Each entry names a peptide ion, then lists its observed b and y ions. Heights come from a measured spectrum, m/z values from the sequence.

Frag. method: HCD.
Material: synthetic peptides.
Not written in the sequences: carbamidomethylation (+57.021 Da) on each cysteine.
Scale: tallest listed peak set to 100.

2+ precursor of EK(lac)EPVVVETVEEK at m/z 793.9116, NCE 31
    147.11	31 "y(1)"
    276.16	22 "y(2)"
    330.17	73 "b(2)"
    405.20	18 "y(3)"
    459.21	44 "b(3)"
    504.27	18 "y(4)"
    516.28	1 "y(9)++"
    564.81	14 "y(10)++"
    605.31	32 "y(5)"
    629.33	3 "y(11)++"
    655.33	4 "b(5)"
    729.39	3 "y(12)++"
    734.36	48 "y(6)"
    754.40	1 "b(6)"
    833.43	47 "y(7)"
    853.47	15 "b(7)"
    932.49	43 "y(8)"
    982.51	5 "b(8)"
    1031.56	12 "y(9)"
    1128.61	100 "y(10)"
    1257.66	23 "y(11)"

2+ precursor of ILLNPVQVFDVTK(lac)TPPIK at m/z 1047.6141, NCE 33
    147.11	6 "y(1)"
    227.18	47 "b(2)"
    340.26	9 "b(3)"
    357.25	9 "y(3)"
    454.30	100 "y(4)"
    551.36	5 "b(5)"
    555.35	10 "y(5)"
    755.47	6 "y(6)"
    856.51	10 "y(7)"
    955.58	9 "y(8)"
    1070.61	11 "y(9)"
    1217.68	23 "y(10)"
    1316.75	11 "y(11)"
    1444.80	12 "y(12)"
    1543.87	6 "y(13)"
    1640.93	13 "y(14)"

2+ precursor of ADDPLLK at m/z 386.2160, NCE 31
    147.11	44 "y(1)"
    187.07	59 "b(2)"
    235.67	6 "y(4)++"
    260.20	23 "y(2)"
    293.18	3 "y(5)++"
    302.10	11 "b(3)"
    373.28	6 "y(3)"
    399.15	3 "b(4)"
    470.33	100 "y(4)"
    512.24	3 "b(5)"
    585.36	46 "y(5)"
    625.32	4 "b(6)"
    700.39	65 "y(6)"

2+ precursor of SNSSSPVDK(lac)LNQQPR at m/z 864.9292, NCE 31
    175.12	100 "y(1)"
    202.08	60 "b(2)"
    272.17	59 "y(2)"
    289.11	17 "b(3)"
    376.15	1 "b(4)"
    478.27	1 "y(7)++"
    528.29	14 "y(4)"
    601.29	5 "b(11)++"
    633.84	31 "y(10)++"
    642.33	41 "y(5)"
    659.30	5 "b(7)"
    677.36	2 "y(11)++"
    729.35	6 "b(13)++"
    755.42	31 "y(6)"
    764.39	39 "y(13)++"
    774.33	3 "b(8)"
    821.41	6 "y(14)++"
    955.53	35 "y(7)"
    1070.56	31 "y(8)"
    1266.68	92 "y(10)"
    1353.71	14 "y(11)"
    1440.74	1 "y(12)"

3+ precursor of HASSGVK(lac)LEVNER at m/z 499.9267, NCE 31
    175.12	100 "y(1)"
    209.10	42 "b(2)"
    209.61	1 "y(3)++"
    296.14	10 "b(3)"
    304.16	10 "y(2)"
    370.19	17 "b(7)++"
    380.20	4 "y(6)++"
    418.20	25 "y(3)"
    440.19	33 "b(5)"
    480.26	7 "y(7)++"
    517.27	50 "y(4)"
    539.26	61 "b(6)"
    646.32	84 "y(5)"
    662.33	3 "b(12)++"
    739.37	30 "b(7)"
    759.40	92 "y(6)"
    852.46	9 "b(8)"
    959.52	11 "y(7)"
    981.50	2 "b(9)"